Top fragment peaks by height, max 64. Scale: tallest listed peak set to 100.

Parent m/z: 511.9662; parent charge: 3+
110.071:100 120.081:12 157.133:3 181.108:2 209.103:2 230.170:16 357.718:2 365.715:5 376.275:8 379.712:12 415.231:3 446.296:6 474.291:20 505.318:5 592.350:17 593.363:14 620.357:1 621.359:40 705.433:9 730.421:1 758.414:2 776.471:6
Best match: [+229.1629]-PFFHALSEK[+229.1629] [secure]
Modifications: a TMT 6/10/11-plex tag on the N-terminus and a TMT 6/10/11-plex tag on K9; Molecular formula: C68[13C]8H114N14[15N]2O17; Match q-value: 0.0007; Protein match: Thioredoxin (TXN, P08628); Location: 40-48; Neutral mass: 1532.877 Da
Labelled peaks:
- H immonium, 110.07
- F immonium, 120.08
- int. HA-CO, 181.11
- int. HA, 209.10
- tag ion, 230.17
- y1, 376.28
- b4++, 379.71
- b5++, 415.23
- a2, 446.30
- b2, 474.29
- y2, 505.32
- y3, 592.35
- a3, 593.36
- b3, 621.36
- y4, 705.43
- a4, 730.42
- b4, 758.41
- y5, 776.47

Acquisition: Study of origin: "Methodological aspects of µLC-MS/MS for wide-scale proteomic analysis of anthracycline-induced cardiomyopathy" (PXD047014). Derived from Oryctolagus cuniculus. Sample details: strain: New Zealand White; material: left ventricular myocardium; tmt channels: daunorubicin-treated and saline control, 3 animals each. The digesting enzyme was trypsin. The measurements used Q Exactive as the mass spectrometer and HCD for fragmentation.